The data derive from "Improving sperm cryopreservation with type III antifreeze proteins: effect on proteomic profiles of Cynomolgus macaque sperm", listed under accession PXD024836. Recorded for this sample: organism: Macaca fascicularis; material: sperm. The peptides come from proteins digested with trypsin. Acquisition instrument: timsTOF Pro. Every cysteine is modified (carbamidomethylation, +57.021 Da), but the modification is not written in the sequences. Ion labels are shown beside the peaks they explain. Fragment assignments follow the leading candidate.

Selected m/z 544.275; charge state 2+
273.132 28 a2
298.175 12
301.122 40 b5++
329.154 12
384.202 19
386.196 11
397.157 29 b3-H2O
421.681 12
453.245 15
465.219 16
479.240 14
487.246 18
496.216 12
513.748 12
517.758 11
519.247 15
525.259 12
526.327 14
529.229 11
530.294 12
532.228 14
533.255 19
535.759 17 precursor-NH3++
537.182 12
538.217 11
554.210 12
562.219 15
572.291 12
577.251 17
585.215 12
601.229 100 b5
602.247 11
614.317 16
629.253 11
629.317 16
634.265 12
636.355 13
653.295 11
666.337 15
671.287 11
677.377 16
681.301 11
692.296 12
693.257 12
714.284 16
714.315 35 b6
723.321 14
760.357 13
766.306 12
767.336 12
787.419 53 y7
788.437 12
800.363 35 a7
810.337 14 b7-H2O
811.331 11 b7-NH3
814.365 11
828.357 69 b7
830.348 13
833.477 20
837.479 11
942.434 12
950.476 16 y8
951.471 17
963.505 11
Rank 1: HYNEGLNIK
Confidence: 98%
Close rivals: none
Modifications: none
Intensity explained: 39%
Bond coverage: 5 of 8
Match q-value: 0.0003
Measured neutral mass: 1086.535 Da